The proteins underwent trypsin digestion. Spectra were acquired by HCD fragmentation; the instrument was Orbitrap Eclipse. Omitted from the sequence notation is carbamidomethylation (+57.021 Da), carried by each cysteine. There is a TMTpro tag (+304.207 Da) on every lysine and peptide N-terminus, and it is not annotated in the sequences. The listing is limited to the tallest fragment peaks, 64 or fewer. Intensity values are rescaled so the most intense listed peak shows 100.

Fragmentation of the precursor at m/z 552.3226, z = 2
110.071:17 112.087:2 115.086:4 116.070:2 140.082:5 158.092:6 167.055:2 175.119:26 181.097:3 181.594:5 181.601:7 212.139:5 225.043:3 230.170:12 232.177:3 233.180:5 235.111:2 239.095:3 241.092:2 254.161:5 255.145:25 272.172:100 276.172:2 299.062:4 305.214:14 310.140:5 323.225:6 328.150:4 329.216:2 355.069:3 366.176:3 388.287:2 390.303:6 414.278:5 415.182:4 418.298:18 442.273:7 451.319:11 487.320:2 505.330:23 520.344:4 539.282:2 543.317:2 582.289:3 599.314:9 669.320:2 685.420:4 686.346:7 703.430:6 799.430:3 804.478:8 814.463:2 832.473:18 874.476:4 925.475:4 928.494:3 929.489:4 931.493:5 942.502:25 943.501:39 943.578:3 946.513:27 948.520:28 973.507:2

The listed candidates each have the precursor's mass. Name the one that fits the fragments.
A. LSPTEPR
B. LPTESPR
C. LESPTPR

(A)
A count of matched b and y ions gives 8 for A, 5 for B and 5 for C.

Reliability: very high
Matched peaks:
272.172  y_2+
175.119  y_1+
255.145  y_2-NH3+
505.330  b_2+
418.298  b_1+
832.473  b_5+
305.214  cleaved tag
599.314  y_5+
804.478  a_5+
686.346  y_6+
390.303  a_1+
703.430  b_4+
158.092  y_1-NH3+
254.161  y_2-H2O+
310.140  internal-PTE-H2O
685.420  b_4-H2O+
415.182  internal-SPTE
328.150  internal-PTE
582.289  y_5-NH3+
814.463  b_5-H2O+
669.320  y_6-NH3+
487.320  b_2-H2O+
543.317  precursor-H2O++
112.087  immonium R-NH3